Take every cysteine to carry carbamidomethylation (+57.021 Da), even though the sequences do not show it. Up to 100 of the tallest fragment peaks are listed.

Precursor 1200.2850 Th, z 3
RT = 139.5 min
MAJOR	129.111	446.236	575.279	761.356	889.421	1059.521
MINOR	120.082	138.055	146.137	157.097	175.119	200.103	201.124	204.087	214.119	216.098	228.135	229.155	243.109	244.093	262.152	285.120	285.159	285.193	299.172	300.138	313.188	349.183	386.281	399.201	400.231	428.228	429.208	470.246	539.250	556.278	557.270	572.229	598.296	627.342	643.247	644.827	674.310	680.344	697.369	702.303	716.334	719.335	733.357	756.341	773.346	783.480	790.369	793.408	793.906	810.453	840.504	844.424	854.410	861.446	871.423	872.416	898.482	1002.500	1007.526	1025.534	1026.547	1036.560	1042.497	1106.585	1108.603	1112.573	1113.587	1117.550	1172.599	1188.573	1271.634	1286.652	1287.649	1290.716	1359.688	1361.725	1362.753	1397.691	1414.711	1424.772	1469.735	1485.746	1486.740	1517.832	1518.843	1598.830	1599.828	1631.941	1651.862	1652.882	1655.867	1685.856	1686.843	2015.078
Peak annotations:
  175.12 y1
  262.15 y2
  349.18 y3
  446.24 y4
  575.28 y5
  761.36 y6
  889.42 y7
  1002.50 y8
  1059.52 y9
  1172.60 y10
  1286.65 y11
  1414.71 y12
  1485.75 y13
  1598.83 y14
  1685.86 y15
  1007.53 y18++
  157.10 b2
  214.12 b3
  313.19 b4
  556.28 b6
  719.34 b7
  1117.55 b11
  1188.57 b12
  1287.65 b13
  1486.74 b15
  428.23 y4-H2O
  429.21 y4-NH3
  557.27 y5-H2O
  1042.50 y9-NH3
  1397.69 y12-NH3
  1112.57 y20-NH3++
  539.25 b6-NH3
  702.30 b7-NH3
  871.42 b9-H2O
  872.42 b9-NH3
  285.19 a4
  200.10 internal-AQ
  201.12 internal-LS
  216.10 internal-SQ
  228.14 internal-QV
  243.11 internal-QN
  244.09 internal-NE
  299.17 internal-VAQ
  300.14 internal-PMA
  470.25 internal-PMAVA
  1599.83 y14 iso1
Top candidate: GVGVNEYGLPMAVAQVLSQSLAQNLGIQWEPSSR
Certainty: 99%
Chemical formula: C158H252N44O50S
Error: +2.3 ppm
Explained intensity: 70%
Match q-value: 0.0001
Observed mass: 3597.833 Da

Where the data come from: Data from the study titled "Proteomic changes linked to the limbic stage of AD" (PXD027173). The origin of the sample is Homo sapiens. Conditions of this sample: material: brain tissue, entorhinal cortex; clinical group: Alzheimer's disease (Braak stage III-IV); extract: NAS-d3 chemical acetylation, unenriched peptides (global proteome and acetylome). The protein sample was treated with trypsin for digestion. The spectra come from Q Exactive HF, and fragmentation was by HCD.